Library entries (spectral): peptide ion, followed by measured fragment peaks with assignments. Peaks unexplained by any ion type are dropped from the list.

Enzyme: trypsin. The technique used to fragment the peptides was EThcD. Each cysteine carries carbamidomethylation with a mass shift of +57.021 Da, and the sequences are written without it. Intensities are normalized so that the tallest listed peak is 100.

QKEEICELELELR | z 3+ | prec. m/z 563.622
403.230 <74> [c3+]
514.310 <33> [z4+]
515.746 <31> [b8++]
530.328 <31> [y4+]
532.272 <32> [c4+]
557.617 <55> [precursor-H2O+++]
557.950 <64> [precursor-NH3+++]
643.352 <49> [z5+]
645.355 <52> [c5+]
659.372 <28> [y5+]
756.436 <40> [z6+]
805.386 <80> [c6+]
885.477 <62> [z7+]
934.428 <51> [c7+]
1047.507 <85> [c8+]
1158.591 <25> [z9+]
1176.554 <100> [c9+]
1287.635 <85> [z10+]
1289.637 <51> [c10+]
1416.677 <49> [z11+]
1418.680 <55> [c11+]
1531.761 <95> [c12+]
Match confidence: very strong